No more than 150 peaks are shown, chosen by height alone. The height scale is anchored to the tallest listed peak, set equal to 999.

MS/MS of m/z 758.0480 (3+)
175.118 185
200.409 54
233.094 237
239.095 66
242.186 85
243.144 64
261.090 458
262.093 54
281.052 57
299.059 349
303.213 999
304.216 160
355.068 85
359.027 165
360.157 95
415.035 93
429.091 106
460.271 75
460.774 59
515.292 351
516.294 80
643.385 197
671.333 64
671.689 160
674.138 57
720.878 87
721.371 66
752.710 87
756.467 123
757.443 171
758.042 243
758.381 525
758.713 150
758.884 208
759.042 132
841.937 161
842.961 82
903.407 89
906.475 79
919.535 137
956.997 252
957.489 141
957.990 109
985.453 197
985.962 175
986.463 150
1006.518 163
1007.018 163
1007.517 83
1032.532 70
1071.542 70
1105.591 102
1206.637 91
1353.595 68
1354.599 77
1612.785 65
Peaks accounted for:
* 303.213 = y2
* 758.381 = precursor^3+ M+1
* 261.090 = b2
* 515.292 = y4
* 956.997 = y16^2+
* 758.042 = precursor^3+
* 233.094 = a2
* 985.453 = b17^2+
* 643.385 = y5
* 175.118 = y1
* 985.962 = b17^2+ M+1
* 1007.018 = y17^2+ M+1
* 1006.518 = y17^2+
* 841.937 = y14^2+
* 304.216 = y2 M+1
* 758.713 = precursor^3+ M+2
* 986.463 = b17^2+ M+2
* 919.535 = y7
* 759.042 = precursor^3+ M+3
* 1105.591 = y9
* 360.157 = b3
* 1206.637 = y10
* 903.407 = b8
* 720.878 = y12^2+
* 242.186 = int LK
* 1007.517 = y17^2+ M+2
* 516.294 = y4 M+1
* 906.475 = y15^2+
* 1354.599 = b12 M+1
* 460.271 = y7^2+
* 1353.595 = b12
* 243.144 = int NK
* 460.774 = y7^2+ M+1
* 262.093 = b2 M+1
Best candidate: MEVTENKAYTADYLKPDKR, near certain
Modifications: none | Backbone bonds with an ion: 13 of 18 | Protein match: 2-methylcitrate dehydratase (prpD, A0ABM5LYS3) | Measured neutral mass: 2271.122 Da | Order not fixed by the main ion series: M1-E2, N6-K7, A11-D12, Y13-L14, P16-D17

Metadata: The sample was obtained from Bacillus atrophaeus ATCC 9372. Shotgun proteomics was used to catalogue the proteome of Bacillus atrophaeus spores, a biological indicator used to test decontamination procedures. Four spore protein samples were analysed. Recorded for this sample: strain: ATCC 9372; material: spores; extract: SDS-PAGE single band, trypsin digest. The protein sample was treated with trypsin for digestion. Mass spectrometer used: Q Exactive HF.